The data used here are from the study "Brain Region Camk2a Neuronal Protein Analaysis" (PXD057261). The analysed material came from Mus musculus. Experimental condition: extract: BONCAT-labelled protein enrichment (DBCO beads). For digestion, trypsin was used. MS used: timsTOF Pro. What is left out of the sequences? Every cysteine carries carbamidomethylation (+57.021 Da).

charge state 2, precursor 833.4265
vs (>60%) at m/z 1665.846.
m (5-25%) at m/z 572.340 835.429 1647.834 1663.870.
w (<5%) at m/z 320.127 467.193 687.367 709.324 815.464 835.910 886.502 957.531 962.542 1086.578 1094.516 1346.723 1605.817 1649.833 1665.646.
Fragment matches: 572.340 [y6], 687.367 [y7 +D], 815.464 [y8 +K], 886.502 [y9 +A], 957.531 [y10 +A], 1086.578 [y11 +E], 1346.723 [y13 +FL], 320.127 [b2 +EW[+3.9949]], 467.193 [b3 +F], 709.324 [b5 +LE], 1094.516 [b9], 1665.846 [parent]
Proposed sequence: EW[+3.9949]FLEAAKDPSAVAK
Probability: 90%
Chemical formula: C76H116N18O24 | Theoretical neutral mass: 1664.8410 Da | Share of listed intensity explained: 82% | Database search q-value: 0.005 | Observed mass: 1664.838 Da